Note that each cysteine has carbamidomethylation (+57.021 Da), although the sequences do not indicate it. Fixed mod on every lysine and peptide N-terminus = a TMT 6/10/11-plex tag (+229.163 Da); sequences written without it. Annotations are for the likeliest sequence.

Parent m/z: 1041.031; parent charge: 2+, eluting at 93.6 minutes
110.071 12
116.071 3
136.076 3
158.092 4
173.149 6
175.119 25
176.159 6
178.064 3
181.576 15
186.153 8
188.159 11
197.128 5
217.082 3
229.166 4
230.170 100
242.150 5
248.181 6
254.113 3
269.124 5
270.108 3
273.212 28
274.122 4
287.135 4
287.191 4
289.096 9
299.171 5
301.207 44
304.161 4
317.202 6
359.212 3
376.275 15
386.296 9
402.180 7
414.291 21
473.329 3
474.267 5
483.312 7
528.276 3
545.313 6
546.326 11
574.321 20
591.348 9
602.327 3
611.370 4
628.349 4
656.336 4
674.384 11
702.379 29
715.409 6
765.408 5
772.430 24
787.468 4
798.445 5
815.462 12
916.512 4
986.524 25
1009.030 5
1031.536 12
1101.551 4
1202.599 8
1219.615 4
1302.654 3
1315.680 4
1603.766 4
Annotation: {"175.119": "y1 +R", "304.161": "y2 +E", "474.267": "y4 +AV", "602.327": "y5 +Q", "715.409": "y6 +L", "301.207": "b1 +A", "414.291": "b2 +L", "574.321": "b3 +C", "702.379": "b4 +Q", "815.462": "b5 +I", "916.512": "b6 +T", "1031.536": "b7 +D", "1219.615": "b9 +ST", "158.092": "y1-NH3", "287.135": "y2-NH3", "798.445": "y7-CH4SO", "986.524": "y9-CH4SO", "1315.680": "y12-CH4SO", "1603.766": "y14-CH4SO", "1101.551": "b8-NH3", "1202.599": "b9-NH3", "1302.654": "b10-CH4SO", "273.212": "a1", "386.296": "a2", "546.326": "a3", "674.384": "a4", "787.468": "a5", "1009.030": "parent-CH4SO^2+", "217.082": "internal TD", "242.150": "internal QI", "274.122": "internal LC", "289.096": "internal CQ", "299.171": "internal QAV", "402.180": "internal LCQ", "230.170": "whole tag"}
Potential peptides:
1. ALCQITDSTM[+15.9949]LQAVER, probability 99%
PTMs: oxidation on M10
Monoisotopic mass: 2080.0496 Da
Explained intensity: 70%
Bonds covered: 13 of 15
Species: Mus musculus
Precursor neutral mass: 2080.047 Da
Residues whose order the peaks leave open: S8-T9, A13-V14

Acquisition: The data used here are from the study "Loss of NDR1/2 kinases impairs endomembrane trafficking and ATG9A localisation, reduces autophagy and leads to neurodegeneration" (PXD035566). Sample source (organism): Mus musculus. Sample details: strain: C57BL/6J background; material: hippocampus; time: postnatal day 20; extract: total proteome (phospho-enrichment flow-through), high-pH reversed-phase fraction; tmt mix: 5 control and 5 Ndr1/2 double knockout hippocampi; fraction: high-pH fraction 4. The proteins underwent trypsin digestion. Acquisition details: instrument Orbitrap Eclipse, fragmentation HCD.